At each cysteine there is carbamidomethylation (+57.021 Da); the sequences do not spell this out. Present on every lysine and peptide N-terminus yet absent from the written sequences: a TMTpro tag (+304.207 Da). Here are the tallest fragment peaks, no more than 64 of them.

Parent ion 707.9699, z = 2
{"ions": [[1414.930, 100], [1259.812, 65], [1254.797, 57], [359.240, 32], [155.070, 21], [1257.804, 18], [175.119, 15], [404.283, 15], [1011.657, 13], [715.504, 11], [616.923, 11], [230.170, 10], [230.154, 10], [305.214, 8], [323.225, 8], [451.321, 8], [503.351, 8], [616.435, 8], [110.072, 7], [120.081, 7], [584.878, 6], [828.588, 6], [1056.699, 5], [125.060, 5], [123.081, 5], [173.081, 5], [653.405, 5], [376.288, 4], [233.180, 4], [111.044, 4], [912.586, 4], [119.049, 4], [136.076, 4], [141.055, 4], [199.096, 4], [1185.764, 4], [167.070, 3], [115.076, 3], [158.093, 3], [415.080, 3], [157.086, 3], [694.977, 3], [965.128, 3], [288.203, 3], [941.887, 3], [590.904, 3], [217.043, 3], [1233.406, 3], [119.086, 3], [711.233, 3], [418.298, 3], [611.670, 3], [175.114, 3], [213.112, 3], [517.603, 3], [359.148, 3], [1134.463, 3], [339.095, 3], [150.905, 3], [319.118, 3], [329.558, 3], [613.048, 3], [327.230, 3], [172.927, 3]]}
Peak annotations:
175.119	y1
288.203	y2
359.240	y3
912.586	y8
1011.657	y9
404.283	b1
503.351	b2
616.435	b3
715.504	b4
828.588	b5
1056.699	b7
158.093	y1-NH3
376.288	a1
1414.930	parent
305.214	whole tag
Rank 1: VVIVLIDALR
Reliability: 99%
Mass error: +0.6 ppm
Intensity explained: 41%
Bonds covered: 8 of 9
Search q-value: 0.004
Protein match: GPI ethanolamine phosphate transferase 2 (PIGG, A0A9F5ILC7)
Residues: 70-79
Protein's organism: Python bivittatus
Residues whose order the peaks leave open: I6-D7

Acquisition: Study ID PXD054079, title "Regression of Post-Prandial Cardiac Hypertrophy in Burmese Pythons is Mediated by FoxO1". The sample under study is from Python bivittatus. Experimental condition: material: heart ventricle tissue; mixed: pooled feeding timepoints (TMT multiplex). Digestion enzyme: trypsin. The experiment used Q Exactive HF-X as its mass spectrometer. Note that fragments of known charge are reported as if singly charged.